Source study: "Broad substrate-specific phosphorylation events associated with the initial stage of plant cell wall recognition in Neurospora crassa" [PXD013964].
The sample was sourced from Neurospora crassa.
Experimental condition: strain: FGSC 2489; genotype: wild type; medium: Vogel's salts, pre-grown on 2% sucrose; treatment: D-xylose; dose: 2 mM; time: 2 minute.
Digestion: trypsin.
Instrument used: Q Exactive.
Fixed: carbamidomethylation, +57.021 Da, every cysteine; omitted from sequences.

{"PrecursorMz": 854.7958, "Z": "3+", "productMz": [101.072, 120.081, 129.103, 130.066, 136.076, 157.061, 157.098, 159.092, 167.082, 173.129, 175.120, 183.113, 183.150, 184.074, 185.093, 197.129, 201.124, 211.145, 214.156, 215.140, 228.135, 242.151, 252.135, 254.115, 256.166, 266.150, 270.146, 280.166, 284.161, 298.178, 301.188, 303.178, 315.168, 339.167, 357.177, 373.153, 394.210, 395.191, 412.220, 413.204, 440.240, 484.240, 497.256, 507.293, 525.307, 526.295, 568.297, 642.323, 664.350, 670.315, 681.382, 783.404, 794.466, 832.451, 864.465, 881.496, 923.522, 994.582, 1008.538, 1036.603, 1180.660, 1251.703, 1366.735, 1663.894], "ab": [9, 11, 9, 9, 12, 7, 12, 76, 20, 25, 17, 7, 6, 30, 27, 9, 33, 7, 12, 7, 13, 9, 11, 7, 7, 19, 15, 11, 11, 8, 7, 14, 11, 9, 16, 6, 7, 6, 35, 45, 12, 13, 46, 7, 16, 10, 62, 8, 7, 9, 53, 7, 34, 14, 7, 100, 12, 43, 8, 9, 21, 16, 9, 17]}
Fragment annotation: 175.120 is y1 +R; 303.178 is y2 +Q; 440.240 is y3 +H; 497.256 is y4 +G; 568.297 is y5 +A; 681.382 is y6 +L; 794.466 is y7 +L; 881.496 is y8 +S; 994.582 is y9 +L; 1180.660 is y10 +W; 1251.703 is y11 +A; 1366.735 is y12 +D; 1663.894 is y15 +PSL; 832.451 is y15^2; 201.124 is b2 +LS; 664.350 is y6-NH3; 864.465 is y8-NH3; 183.113 is b2-H2O; 270.146 is b3-H2O; 357.177 is b4-H2O; 173.129 is a2; 157.098 is SP-CO internal; 167.082 is SP-H2O internal; 183.150 is LP-CO internal; 185.093 is SP internal; 211.145 is LP internal; 214.156 is QL-CO internal; 228.135 is VQ internal; 242.151 is QL internal; 266.150 is PSV-H2O internal; 280.166 is LPS-H2O internal; 284.161 is PSV internal; 298.178 is LPS internal; 315.168 is SVQ internal; 373.153 is DAW internal; 412.220 is PSVQ internal; 413.204 is PSLD internal; 484.240 is PSLDA internal; 525.307 is PSVQL internal; 101.072 is imm. Q; 159.092 is imm. W
Top candidate: LSSSPSVQLPSLDAWLSLLAGHQR
ID confidence: very strong, 99%
Alternatives: none
PTMs: none; Calculated monoisotopic mass: 2561.3602 Da; Precursor mass error: +2.1 ppm; Matched intensity: 81%; Backbone bonds with an ion: 14 of 23; Taxon: Neurospora crassa; Order taken from the database: L1-S2, S3-L9, P10-L12